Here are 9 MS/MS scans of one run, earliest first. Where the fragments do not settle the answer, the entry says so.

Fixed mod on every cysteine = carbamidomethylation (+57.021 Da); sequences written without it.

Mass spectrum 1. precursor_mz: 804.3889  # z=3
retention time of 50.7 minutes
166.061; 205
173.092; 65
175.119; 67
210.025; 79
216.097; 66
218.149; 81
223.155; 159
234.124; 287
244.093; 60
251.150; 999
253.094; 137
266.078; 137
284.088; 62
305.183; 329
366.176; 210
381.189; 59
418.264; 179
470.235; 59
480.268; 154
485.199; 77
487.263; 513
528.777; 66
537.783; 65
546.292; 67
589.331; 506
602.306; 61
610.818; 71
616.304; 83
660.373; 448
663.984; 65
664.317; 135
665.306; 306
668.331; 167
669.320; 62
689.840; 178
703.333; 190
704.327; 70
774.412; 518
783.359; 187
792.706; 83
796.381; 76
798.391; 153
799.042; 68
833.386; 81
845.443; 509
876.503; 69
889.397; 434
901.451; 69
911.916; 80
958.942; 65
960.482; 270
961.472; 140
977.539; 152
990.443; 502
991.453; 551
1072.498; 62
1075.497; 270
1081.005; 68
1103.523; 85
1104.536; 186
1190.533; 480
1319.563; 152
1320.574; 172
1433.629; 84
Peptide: LHDKPLTATNEDDDANAGNLSAK at M+1
Estimated confidence: 0.99
Elemental formula: C99H160N30O40 | Matched intensity: 58% | Order taken from the database: L1-H2, P5-A8, G18-N19, A22-K23
Peaks accounted for: 173.092: TA internal; 216.097: TN internal; 218.149: y2+; 223.155: a2+; 244.093: NE internal; 251.150: b2+; 253.094: HD internal; 305.183: y3+; 366.176: b3+; 381.189: HDK internal; 418.264: y4+; 480.268: b9-H2O++; 537.783: b10-NH3++; 546.292: b10++; 589.331: y6+; 602.306: b11-NH3++; 610.818: b11++; 660.373: y7+; 668.331: b12++; 774.412: y8+; 783.359: b14++; 798.391: p-NH3+++; 845.443: y9+; 876.503: b8+; 958.942: y19++; 960.482: y10+; 977.539: b9+; 1075.497: y11+; 1190.533: y12+; 1319.563: y13+; 1320.574: y13+ isotope; 1433.629: y14+

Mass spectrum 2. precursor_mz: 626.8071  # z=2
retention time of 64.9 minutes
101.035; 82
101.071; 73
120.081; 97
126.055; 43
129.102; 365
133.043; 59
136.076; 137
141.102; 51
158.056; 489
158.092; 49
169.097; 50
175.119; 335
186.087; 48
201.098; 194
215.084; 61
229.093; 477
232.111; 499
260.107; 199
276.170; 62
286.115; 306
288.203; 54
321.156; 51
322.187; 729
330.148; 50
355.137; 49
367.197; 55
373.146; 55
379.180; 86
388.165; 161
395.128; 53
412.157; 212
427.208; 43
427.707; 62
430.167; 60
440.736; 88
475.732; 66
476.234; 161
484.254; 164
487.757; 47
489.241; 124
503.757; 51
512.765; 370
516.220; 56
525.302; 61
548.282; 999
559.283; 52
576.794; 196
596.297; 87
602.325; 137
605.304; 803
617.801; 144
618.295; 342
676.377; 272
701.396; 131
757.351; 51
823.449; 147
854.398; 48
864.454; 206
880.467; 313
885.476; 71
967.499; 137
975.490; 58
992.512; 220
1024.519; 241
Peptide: [Carbamyl]-GGAGSGFKPEFR
Estimated confidence: 0.90
Elemental formula: C55H81N17O17 | Matched intensity: 60% | Order taken from the database: P9-E10
Peaks accounted for: 101.035: b1+; 120.081: immonium F; 158.056: b2+; 158.092: y1-NH3+; 175.119: y1+; 186.087: GAG internal; 201.098: a3+; 229.093: b3+; 276.170: FK internal; 286.115: b4+; 322.187: y2+; 355.137: b5-H2O+; 373.146: b5+; 412.157: b6-H2O+; 430.167: b6+; 440.736: y7++; 484.254: y8++; 503.757: y9-H2O++; 512.765: y9++; 548.282: y4+; 576.794: y11++; 617.801: p-H2O++; 618.295: p-NH3++; 676.377: y5+; 823.449: y6+; 880.467: y7+; 967.499: y8+; 1024.519: y9+

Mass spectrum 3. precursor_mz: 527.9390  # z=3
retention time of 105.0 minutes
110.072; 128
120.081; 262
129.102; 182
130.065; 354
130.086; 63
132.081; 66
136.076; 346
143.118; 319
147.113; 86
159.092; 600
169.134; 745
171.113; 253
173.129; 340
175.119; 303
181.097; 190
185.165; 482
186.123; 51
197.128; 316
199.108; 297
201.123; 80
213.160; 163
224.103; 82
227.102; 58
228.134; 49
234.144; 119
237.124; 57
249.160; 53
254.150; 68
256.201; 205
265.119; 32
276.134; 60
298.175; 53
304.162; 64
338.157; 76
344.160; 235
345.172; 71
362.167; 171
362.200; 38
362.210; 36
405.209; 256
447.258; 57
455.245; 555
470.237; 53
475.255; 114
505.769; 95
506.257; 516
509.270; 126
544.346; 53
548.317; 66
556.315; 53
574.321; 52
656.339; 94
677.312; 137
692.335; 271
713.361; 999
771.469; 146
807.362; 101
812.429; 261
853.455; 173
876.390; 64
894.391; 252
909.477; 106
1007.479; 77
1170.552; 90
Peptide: VLPTYLSDWTTER at M+1
Estimated confidence: 0.99
Elemental formula: C72H109N17O23 | Matched intensity: 34% | Order taken from the database: V1-L2, P3-T4
Peaks accounted for: 136.076: immonium Y; 159.092: immonium W; 175.119: y1+; 185.165: a2+; 213.160: b2+; 304.162: y2+; 338.157: y5-NH3++; 405.209: y3+; 475.255: LPTY internal; 506.257: y4+; 556.315: b5-H2O+; 574.321: b5+; 677.312: PTYLSD internal; 692.335: y5+; 807.362: y6+; 876.390: y7-H2O+; 894.391: y7+; 1007.479: y8+; 1170.552: y9+

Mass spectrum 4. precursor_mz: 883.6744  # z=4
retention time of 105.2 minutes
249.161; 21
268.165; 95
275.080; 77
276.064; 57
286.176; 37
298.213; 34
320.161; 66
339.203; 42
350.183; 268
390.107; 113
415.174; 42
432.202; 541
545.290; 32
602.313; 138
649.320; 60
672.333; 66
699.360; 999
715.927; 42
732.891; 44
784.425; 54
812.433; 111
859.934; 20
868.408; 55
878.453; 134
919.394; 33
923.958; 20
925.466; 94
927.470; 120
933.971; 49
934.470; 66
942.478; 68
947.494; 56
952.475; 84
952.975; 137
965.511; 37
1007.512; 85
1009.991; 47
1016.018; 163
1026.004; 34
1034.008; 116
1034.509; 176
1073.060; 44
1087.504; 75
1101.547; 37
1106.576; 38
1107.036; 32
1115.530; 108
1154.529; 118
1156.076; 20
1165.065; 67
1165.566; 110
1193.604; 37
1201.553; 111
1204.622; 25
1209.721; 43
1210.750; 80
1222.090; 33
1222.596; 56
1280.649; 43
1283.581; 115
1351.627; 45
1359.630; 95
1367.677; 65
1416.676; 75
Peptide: KLDEYYLNDEPKPLQGYYVNCDLPGLPCR at M+2
Estimated confidence: 0.99
Elemental formula: C158H237N39O49S2 | Matched intensity: 72% | Order taken from the database: K1-Y5, Y6-L7, N8-D9, P11-L14, P27-R29
Peaks accounted for: 268.165: LPG internal; 275.080: NC internal; 276.064: CD internal; 339.203: b3-H2O+; 350.183: y6++; 390.107: NCD internal; 415.174: y3-NH3+; 432.202: y3+; 545.290: y4+; 602.313: y5+; 649.320: b5+; 699.360: y6+; 812.433: y7+; 859.934: b14++; 868.408: b21+++; 923.958: b15++; 925.466: b7+; 927.470: y8+; 952.475: b16++; 952.975: b16++ isotope; 1034.008: b17++; 1034.509: b17++ isotope; 1087.504: y9+; 1107.036: b18-NH3++; 1115.530: b18++; 1154.529: b9+; 1156.076: b19-H2O++; 1165.065: b19++; 1165.566: b19++ isotope; 1201.553: y10+; 1222.090: b20++; 1222.596: b20++ isotope; 1283.581: b10+; 1359.630: b22++

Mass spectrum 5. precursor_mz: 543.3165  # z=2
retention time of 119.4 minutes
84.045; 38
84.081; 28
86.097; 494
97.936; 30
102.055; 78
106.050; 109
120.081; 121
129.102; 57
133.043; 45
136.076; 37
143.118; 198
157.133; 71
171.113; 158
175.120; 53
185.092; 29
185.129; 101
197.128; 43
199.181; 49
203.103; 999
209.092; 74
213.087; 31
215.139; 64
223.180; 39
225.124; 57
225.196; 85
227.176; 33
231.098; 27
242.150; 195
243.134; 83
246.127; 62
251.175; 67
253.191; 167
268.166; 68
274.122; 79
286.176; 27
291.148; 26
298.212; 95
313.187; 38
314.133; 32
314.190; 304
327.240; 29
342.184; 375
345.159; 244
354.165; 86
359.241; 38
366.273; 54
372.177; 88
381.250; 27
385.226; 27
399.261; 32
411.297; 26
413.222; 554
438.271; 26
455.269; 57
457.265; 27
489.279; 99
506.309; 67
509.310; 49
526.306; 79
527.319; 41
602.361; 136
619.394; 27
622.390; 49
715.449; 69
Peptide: GIAIATLIEPS at M+1
Estimated confidence: 0.98
Elemental formula: C49H85N11O16 | Matched intensity: 41% | Order taken from the database: G1-I2, I4-T6, L7-E9
Peaks accounted for: 84.045: immonium E-H2O; 86.097: immonium L/I; 102.055: immonium E; 106.050: y1+; 143.118: a2+; 171.113: b2+; 185.092: y2-H2O+; 203.103: y2+; 242.150: b3+; 268.166: IAT-H2O internal; 286.176: IAT internal; 298.212: IAI internal; 314.133: y3-H2O+; 399.261: IATL internal; 457.265: TLIE internal; 509.310: b6-H2O+; 527.319: b6+; 622.390: b7-H2O+

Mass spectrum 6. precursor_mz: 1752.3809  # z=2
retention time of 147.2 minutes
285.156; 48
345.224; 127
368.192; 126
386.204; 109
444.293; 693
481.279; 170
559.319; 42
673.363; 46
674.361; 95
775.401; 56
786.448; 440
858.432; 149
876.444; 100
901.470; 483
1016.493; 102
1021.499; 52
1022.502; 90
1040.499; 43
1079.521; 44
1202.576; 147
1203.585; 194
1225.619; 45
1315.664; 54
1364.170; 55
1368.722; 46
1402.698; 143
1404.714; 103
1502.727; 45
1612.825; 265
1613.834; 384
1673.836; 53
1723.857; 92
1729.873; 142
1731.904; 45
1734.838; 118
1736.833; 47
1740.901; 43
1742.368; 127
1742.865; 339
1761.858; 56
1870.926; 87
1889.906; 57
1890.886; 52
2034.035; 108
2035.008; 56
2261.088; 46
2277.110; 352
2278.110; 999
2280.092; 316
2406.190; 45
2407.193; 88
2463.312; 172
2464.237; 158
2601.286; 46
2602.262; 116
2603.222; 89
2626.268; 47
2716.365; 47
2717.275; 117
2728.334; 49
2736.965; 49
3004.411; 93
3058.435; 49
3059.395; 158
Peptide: GVQTIFETYGKPFYEQ[Deamidated]PISLWDDINDVGLR at M+2
Estimated confidence: 0.90
Elemental formula: C162H237N37O50 | Matched intensity: 70% | Order taken from the database: G1-Q3, I5-E7, Y9-G10, P12-Y14, E15-Q16, P17-I18, G28-R30
Peaks accounted for: 285.156: b3+; 345.224: y3+; 368.192: b4-H2O+; 386.204: b4+; 444.293: y4+; 481.279: b5-H2O+; 559.319: y5+; 673.363: y6+; 674.361: y6+ isotope; 775.401: b7+; 786.448: y7+; 858.432: b8-H2O+; 876.444: b8+; 901.470: y8+; 1016.493: y9+; 1021.499: b9-H2O+; 1022.502: b9-H2O+ isotope; 1079.521: b10-NH3+; 1202.576: y10+; 1203.585: y20++; 1315.664: y11+; 1364.170: y23++; 1402.698: y12+; 1612.825: y14+; 1613.834: y14+ isotope; 1723.857: y15-H2O+; 1742.368: p-H2O++; 1742.865: p-NH3++; 1870.926: y16+; 1889.906: b16+; 2261.088: y19-NH3+; 2278.110: y19+; 2406.190: y20+; 2407.193: y20+ isotope; 2601.286: b22+; 2626.268: y22+; 3058.435: b26+

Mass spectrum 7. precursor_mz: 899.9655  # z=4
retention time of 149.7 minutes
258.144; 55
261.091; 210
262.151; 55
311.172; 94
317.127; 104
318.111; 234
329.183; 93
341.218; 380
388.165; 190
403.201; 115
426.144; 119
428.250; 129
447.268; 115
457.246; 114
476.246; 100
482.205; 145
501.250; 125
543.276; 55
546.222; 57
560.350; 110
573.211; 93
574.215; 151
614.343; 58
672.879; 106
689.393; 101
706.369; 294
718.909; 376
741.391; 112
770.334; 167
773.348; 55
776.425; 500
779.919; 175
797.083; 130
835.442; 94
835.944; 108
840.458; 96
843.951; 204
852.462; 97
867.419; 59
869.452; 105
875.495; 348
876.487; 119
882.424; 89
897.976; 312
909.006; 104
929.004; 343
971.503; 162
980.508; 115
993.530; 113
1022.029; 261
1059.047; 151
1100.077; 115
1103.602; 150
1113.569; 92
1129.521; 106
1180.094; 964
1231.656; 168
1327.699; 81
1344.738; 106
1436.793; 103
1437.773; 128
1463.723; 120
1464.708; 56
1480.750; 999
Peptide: GISAVDPSQSPLGWGVTFGWDPELVRDLPALDAK at M+3
Estimated confidence: 0.90
Elemental formula: C164H249N41O50 | Matched intensity: 23% | Order taken from the database: G1-S3, P7-P11, L12-W14, G15-V16, P22-L28, P29-K34
Peaks accounted for: 258.144: b3+; 311.172: b4-H2O+; 329.183: b4+; 428.250: b5+; 543.276: b6+; 614.343: y6+; 718.909: y13++; 776.425: y14++; 852.462: y23+++; 869.452: y15++; 897.976: y16++; 971.503: y17++; 1022.029: y18++; 1100.077: y20++; 1436.793: y13+

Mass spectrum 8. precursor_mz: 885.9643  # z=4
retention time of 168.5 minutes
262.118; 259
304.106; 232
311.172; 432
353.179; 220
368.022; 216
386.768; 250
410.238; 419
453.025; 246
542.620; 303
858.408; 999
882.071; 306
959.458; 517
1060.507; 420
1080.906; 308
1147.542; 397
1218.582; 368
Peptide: IQSVPLVIGQFLEAVDQNTGIVASTTGSNYYVR at M+1
Estimated confidence: 0.50
Competing matches: IQSVPLVIGQFLEAVDQN[Deamidated]TGIVASTTGSNYYVR 0.05
Peaks accounted for (first sequence): 311.172: b3-H2O+; 410.238: b4-H2O+; 858.408: y7+; 959.458: y8+; 1060.507: y9+; 1147.542: y10+; 1218.582: y11+

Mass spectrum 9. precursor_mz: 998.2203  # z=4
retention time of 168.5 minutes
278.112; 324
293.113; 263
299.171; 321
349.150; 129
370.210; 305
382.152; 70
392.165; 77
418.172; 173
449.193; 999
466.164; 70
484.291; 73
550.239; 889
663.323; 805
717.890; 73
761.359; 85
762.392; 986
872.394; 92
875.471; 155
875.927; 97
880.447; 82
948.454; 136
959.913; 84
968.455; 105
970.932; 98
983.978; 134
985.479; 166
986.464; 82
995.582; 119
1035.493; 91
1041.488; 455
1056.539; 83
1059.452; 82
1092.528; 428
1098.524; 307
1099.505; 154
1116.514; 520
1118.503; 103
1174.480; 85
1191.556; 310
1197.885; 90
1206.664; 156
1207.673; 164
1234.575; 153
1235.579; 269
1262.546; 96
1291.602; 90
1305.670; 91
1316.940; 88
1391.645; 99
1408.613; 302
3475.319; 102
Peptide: ALNALCNDLMYELSDALDAFEADKNVGCIVLTGCGR at M+1
Estimated confidence: 0.99
Elemental formula: C168H270N46O58S4 | Matched intensity: 67% | Order taken from the database: A1-N3, L5-D8, Y11-E12, S14-L17, F20-V26, C34-R36
Peaks accounted for: 293.113: YE internal; 299.171: b3+; 370.210: b4+; 392.165: y3+; 449.193: y4+; 550.239: y5+; 663.323: y6+; 762.392: y7+; 872.394: b8+; 875.471: y8+; 948.454: y17++; 968.455: b9-NH3+; 983.978: y18++; 985.479: b9+; 1035.493: y9+; 1041.488: y19++; 1092.528: y10+; 1099.505: b10-NH3+; 1116.514: b10+; 1234.575: y23++; 1262.546: b11-NH3+; 1408.613: b12+

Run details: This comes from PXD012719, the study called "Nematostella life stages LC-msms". The specimen is from Nematostella vectensis. Peptides were generated by digestion with trypsin. Fragmentation: HCD; instrument: Q Exactive.